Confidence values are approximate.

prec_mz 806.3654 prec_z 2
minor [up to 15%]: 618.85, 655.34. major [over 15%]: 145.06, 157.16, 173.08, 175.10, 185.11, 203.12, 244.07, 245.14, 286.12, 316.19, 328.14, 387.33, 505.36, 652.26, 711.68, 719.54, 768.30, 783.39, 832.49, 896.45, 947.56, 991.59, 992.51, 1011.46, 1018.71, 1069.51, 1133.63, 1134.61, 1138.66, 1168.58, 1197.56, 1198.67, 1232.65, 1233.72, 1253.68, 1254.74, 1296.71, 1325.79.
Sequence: MAIVDADLMM(ox)NM(ox)PK [90%]; MAIVDADLM(ox)MNM(ox)PK [5%]
Modified residues: oxidation on M10 and oxidation on M12 | Elemental formula: C66H114N16O22S4 | Precursor error: -0.9 ppm | Explained intensity: 43% | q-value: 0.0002 | Protein match: Aldehyde-alcohol dehydrogenase (Ccel_3198, B8I0G2) | Residues: 635-648 | Observed mass: 1610.716 Da | Stretches of unproven order: M1-A2, D5-A6, N11-M12, P13-K14
Ion assignments for the leading candidate: 203.12 is b2 | 316.19 is b3 | 1197.56 is y10 | 783.39 is y6 | 244.07 is y2 | 175.10 is a2 | 896.45 is y7 | 1011.46 is y8 | 1296.71 is y11 | 1198.67 is y10 M+1 | 387.33 is a4 | 185.11 is b2-H2O | 652.26 is y5 | 505.36 is y4

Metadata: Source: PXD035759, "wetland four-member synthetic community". Sample conditions: organism: Ruminiclostridium cellulolyticum + Desulfovibrio vulgaris + Methanospirillum hungatei + Methanosaeta concilii; strain: H10 + Hildenborough + JF-1 + GP6; material: cells (quad-culture cell pellet); medium: modified VM medium with 10 g/L cellulose. The proteins were cleaved with trypsin. Instrument and fragmentation method: LTQ Orbitrap Elite, HCD. Expect fragment mass errors of up to 0.5 m/z.